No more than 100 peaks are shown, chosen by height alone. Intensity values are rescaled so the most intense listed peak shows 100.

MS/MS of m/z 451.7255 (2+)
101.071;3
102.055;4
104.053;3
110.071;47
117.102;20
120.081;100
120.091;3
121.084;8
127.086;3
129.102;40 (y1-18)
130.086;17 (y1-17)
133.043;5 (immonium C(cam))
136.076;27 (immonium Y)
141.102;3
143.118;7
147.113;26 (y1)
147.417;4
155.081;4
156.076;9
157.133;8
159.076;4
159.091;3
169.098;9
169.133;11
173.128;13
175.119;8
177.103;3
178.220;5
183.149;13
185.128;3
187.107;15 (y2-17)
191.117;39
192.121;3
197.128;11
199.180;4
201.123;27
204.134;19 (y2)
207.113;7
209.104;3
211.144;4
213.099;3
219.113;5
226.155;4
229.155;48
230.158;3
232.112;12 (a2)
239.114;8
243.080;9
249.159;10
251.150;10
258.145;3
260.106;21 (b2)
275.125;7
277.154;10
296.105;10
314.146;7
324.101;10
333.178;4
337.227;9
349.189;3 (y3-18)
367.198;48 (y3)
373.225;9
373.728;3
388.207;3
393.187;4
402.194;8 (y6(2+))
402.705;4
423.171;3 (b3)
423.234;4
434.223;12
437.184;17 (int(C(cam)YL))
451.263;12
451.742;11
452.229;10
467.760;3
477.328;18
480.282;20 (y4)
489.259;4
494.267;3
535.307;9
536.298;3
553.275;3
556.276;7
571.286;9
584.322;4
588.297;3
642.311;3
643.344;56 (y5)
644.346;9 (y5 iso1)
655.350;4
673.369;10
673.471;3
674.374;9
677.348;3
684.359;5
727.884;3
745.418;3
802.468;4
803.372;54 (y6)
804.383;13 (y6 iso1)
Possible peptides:
- VC(cam)YLYGK - 0.99
Modifications: carbamidomethylation on C2
Molecular formula: C42H63N9O11S
Calculated mass: 901.4368 Da
Mass error: -0.4 ppm
Cleavages seen: 6 of 6
Neutral mass: 901.436 Da
Cleavage: one end was not made by the enzyme
Order not shown by the fragments: none

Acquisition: Experimental condition: run type: standard; material: synthetic tryptic peptide pool. MS2 spectra: HCD, acquired on Orbitrap Fusion ETD. No biological sample was used; the peptides were synthesised.